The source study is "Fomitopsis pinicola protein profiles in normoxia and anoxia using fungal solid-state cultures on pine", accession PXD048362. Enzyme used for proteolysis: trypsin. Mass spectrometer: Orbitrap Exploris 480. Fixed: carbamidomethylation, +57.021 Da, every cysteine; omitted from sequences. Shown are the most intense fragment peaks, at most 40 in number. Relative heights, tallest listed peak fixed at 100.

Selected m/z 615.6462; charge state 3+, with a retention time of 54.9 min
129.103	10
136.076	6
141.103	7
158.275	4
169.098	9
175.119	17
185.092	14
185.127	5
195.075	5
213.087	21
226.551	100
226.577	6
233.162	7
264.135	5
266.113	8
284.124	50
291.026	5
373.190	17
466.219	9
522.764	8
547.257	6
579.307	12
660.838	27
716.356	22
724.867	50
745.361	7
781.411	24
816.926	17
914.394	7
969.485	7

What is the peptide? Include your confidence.
- DPAIQYIIADNGRQDR - 0.99

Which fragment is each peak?
136.076: immonium Y | 141.103: internal PA-CO | 169.098: internal PA | 175.119: y1 | 185.092: a2 | 185.127: internal AI | 195.075: b2-H2O | 213.087: b2 | 266.113: b3-H2O | 284.124: b3 | 373.190: y6++ | 466.219: y8++ | 522.764: y9++ | 579.307: y10++ | 660.838: y11++ | 716.356: y12-NH3++ | 724.867: y12++ | 781.411: y13++ | 816.926: y14++

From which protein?
DUF1793-domain-containing protein (FOMPIDRAFT_1054860, S8EYX6, Fomitopsis schrenkii), residues 282 to 297.

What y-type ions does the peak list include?
y1, y6, y8, y9, y10, y11, y12, y13 and y14.